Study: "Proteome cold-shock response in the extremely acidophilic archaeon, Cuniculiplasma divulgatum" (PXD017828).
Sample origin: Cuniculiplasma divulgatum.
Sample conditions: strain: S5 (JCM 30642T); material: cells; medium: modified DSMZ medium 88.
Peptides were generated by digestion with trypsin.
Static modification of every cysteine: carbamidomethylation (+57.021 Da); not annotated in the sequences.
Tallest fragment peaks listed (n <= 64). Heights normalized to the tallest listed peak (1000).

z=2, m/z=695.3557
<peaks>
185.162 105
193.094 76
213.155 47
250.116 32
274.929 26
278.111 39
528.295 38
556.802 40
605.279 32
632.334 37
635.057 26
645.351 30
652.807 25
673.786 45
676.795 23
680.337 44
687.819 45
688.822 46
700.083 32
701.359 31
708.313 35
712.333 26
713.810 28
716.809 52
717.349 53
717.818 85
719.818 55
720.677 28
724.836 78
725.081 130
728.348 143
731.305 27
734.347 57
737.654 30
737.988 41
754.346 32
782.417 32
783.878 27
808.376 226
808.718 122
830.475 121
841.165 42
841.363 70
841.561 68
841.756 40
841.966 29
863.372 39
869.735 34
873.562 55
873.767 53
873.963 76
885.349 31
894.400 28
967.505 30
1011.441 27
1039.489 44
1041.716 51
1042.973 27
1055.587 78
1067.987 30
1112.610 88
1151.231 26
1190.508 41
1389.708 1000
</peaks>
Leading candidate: NYGPGAVVSAAIDR
Confidence in the match: good
Close rivals: n/a
PTMs: none | Formula: C60H96N18O20 | Monoisotopic mass: 1388.7048 Da | Precursor mass error: -5.7 ppm | Intensity explained: 35% | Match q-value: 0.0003 | Source protein: D-glycero-D-manno-heptose 7-phosphate kinase (CPM_1015, A0A1N5UJH4) | Residues: 32-45 | Species: Cuniculiplasma divulgatum
Ion assignments:
250.116,a2
278.111,b2
528.295,y11 2+
556.802,y12 2+
632.334,y6
830.475,y8
1055.587,y11
1112.610,y12
1389.708,precursor